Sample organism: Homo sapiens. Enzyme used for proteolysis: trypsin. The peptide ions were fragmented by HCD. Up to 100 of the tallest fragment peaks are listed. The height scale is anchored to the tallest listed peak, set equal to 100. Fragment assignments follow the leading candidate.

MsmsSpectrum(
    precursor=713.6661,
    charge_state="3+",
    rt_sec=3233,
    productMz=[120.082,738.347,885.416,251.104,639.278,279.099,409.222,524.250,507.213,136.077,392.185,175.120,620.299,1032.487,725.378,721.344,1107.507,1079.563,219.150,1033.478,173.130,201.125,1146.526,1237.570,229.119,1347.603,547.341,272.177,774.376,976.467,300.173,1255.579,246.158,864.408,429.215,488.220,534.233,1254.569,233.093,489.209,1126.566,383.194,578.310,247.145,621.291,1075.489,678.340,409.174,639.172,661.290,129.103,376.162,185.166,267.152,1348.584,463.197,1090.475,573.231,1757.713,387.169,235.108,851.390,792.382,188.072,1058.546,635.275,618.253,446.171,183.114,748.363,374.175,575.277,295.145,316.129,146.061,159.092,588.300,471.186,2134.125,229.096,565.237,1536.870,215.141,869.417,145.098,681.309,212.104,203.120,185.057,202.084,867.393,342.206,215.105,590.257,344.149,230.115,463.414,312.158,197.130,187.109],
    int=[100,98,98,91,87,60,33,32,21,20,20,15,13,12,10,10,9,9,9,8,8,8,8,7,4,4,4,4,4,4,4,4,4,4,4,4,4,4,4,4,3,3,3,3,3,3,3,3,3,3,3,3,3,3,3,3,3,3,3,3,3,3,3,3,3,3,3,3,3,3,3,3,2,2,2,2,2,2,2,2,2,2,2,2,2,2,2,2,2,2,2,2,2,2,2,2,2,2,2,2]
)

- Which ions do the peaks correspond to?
  immonium F 120.082
y(6) 738.347
y(7) 885.416
a(2) 251.104
y(5) 639.278
b(2) 279.099
y(3) 409.222
y(4) 524.250
b(4) 507.213
immonium Y 136.077
b(3) 392.185
y(1) 175.120
b(5) 620.299
y(8) 1032.487
b(6) 721.344
b(10) 1107.507
internal FV-CO 219.150
internal LD-CO 201.125
y(9) 1146.526
internal LD 229.119
y(11) 1347.603
b(7)-H2O 774.376
b(11) 13C 1255.579
y(2) 246.158
b(11) 1254.569
internal FV 247.145
internal NNF 376.162
internal FF-CO 267.152
internal SNNF 463.197
b(10)-NH3 1090.475
internal YA 235.108
b(7) 792.382
b(3)-H2O 374.175
internal FF 295.145
internal SNN 316.129
internal NN 229.096
internal LT 215.141
internal SN 202.084
internal LDL 342.206
internal VD 215.105
internal LT-H2O 197.130
internal VD-CO 187.109

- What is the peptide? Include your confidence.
  DYLDLTASNNFFVDDYAR [firm]